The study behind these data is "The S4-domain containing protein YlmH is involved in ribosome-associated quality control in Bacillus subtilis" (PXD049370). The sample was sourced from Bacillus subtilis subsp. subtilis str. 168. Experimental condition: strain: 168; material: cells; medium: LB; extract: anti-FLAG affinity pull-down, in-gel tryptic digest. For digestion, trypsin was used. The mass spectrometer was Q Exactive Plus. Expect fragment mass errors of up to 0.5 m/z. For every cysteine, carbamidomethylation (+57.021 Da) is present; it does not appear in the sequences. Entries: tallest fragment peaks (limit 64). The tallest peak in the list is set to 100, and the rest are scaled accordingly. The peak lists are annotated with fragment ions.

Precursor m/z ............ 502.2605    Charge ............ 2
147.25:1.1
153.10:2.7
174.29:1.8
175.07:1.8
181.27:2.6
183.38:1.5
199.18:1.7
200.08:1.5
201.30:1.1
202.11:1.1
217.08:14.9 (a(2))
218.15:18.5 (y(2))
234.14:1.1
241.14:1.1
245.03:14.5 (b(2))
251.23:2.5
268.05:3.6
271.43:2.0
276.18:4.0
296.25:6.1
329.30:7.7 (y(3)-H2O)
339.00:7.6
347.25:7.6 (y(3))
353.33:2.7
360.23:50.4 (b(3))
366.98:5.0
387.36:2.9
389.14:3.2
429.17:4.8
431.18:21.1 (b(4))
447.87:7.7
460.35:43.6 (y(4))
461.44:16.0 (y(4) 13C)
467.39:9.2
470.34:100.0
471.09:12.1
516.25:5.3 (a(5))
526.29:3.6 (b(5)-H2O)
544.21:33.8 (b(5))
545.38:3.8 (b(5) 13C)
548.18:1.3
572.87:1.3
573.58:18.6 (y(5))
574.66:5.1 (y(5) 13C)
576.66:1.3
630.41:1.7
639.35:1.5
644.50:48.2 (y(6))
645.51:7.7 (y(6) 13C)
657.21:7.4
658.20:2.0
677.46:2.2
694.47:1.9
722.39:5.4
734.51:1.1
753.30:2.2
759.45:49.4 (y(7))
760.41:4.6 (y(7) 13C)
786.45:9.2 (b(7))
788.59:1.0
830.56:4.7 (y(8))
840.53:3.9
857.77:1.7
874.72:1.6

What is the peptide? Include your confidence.
[Delta:H(2)C(2)]-M[Oxidation]ADAILEAK [very likely, 90%]